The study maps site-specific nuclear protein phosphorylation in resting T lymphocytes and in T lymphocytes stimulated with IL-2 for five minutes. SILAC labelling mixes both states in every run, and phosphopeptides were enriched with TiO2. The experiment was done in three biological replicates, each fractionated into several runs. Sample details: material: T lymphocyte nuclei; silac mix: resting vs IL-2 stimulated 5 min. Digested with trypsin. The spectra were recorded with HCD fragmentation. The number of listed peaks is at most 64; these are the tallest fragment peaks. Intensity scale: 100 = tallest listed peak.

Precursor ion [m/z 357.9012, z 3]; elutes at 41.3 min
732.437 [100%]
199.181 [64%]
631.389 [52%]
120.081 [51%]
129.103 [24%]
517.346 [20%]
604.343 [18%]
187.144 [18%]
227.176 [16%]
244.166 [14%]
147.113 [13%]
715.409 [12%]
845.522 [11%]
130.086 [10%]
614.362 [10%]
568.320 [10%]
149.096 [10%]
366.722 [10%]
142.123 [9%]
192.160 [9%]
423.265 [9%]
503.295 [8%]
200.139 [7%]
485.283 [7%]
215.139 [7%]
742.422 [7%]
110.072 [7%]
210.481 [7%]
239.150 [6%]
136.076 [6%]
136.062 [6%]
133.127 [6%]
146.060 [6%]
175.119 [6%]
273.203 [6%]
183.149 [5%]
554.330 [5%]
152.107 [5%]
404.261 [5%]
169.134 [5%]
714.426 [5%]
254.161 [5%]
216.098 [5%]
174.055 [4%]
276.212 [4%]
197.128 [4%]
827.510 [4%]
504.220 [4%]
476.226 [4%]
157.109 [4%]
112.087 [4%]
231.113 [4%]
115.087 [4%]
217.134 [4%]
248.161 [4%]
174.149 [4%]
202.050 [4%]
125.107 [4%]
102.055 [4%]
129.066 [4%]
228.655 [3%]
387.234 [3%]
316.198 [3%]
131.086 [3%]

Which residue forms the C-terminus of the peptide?
Lysine, symbol K.

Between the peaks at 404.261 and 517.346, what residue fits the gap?
The gap is 113.085, which matches leucine or isoleucine (L/I), residue mass 113.084.

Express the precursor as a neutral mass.
Multiplying (m/z − 1.00728) by 3 gives a neutral mass of 1070.682 Da.

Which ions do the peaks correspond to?
147.113: y1 +K, 248.161: y2 +T, 404.261: y3 +R, 517.346: y4 +I, 631.389: y5 +N, 316.198: y5++, 732.437: y6 +T, 366.722: y6++, 845.522: y7 +L, 423.265: y7++, 227.176: b2 +IL, 129.103: y1-H2O, 130.086: y1-NH3, 387.234: y3-NH3, 614.362: y5-NH3, 714.426: y6-H2O, 715.409: y6-NH3, 827.510: y7-H2O, 199.181: a2, 187.144: internal LT-CO, 197.128: internal LT-H2O, 215.139: internal LT, 216.098: internal TN, 485.283: internal TNIR, 112.087: Imm-R-NH3

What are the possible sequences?
ILLTNIRTK - 99%

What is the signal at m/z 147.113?
Ion y1 is the peak at m/z 147.113: the last residue (K), charge 1+.